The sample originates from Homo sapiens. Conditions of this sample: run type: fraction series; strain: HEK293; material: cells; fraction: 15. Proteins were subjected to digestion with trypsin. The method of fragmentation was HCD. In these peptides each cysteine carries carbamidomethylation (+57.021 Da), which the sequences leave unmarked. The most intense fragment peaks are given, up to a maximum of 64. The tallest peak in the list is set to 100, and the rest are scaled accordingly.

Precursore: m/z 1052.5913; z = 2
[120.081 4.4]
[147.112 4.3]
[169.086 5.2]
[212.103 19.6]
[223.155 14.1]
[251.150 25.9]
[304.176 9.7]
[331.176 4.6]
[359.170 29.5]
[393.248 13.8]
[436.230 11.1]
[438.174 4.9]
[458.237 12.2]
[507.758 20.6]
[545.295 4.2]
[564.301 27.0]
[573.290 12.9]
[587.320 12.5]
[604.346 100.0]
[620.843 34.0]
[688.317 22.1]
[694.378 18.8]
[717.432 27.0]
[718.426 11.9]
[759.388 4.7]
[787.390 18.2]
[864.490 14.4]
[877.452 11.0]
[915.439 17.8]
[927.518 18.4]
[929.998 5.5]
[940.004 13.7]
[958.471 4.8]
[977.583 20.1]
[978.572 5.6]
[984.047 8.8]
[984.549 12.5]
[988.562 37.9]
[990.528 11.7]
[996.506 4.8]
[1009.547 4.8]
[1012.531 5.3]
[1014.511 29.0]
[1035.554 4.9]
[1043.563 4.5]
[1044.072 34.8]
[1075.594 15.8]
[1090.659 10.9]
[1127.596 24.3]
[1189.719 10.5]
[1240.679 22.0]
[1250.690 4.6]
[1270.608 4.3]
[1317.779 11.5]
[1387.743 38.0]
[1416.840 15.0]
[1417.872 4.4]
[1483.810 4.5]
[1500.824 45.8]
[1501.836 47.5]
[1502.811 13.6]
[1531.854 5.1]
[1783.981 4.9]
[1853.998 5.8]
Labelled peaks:
- 147.112: y1 +K
- 393.248: y3 +FV
- 604.346: y5 +PN
- 717.432: y6 +L
- 864.490: y7 +F
- 977.583: y8 +L
- 1090.659: y9 +I
- 1189.719: y10 +V
- 1317.779: y11 +Q
- 927.518: y16^2
- 984.047: y17^2 +L
- 251.150: b2 +HL
- 436.230: b4 +AN
- 573.290: b5 +H
- 688.317: b6 +D
- 787.390: b7 +V
- 915.439: b8 +Q
- 1014.511: b9 +V
- 507.758: b9^2
- 1127.596: b10 +I
- 564.301: b10^2
- 1240.679: b11 +L
- 620.843: b11^2
- 1387.743: b12 +F
- 694.378: b12^2
- 1500.824: b13 +L
- 929.998: b16^2 +PNF
- 587.320: y5-NH3
- 304.176: b3-H2O
- 996.506: b9-H2O
- 1483.810: b13-NH3
- 223.155: a2
- 545.295: a5
- 759.388: a7
- 1044.072: precursor-NH3^2
- 212.103: int PN
- 359.170: int PNF
- 438.174: int ANHD
- 458.237: int PNFV
- 120.081: immonium F
- 984.549: y17^2 isotope
- 1501.836: b13 isotope
Leading candidate: HLANHDVQVILFLPNFVK, almost certain, 99%
Mods: none
Formula: C100H154N26O24
Error: +2.4 ppm
Matched intensity: 81%
Protein: Enhancer of mRNA-decapping protein 3 (EDC3, Q96F86)
Protein positions: 356-373
Taxon: Homo sapiens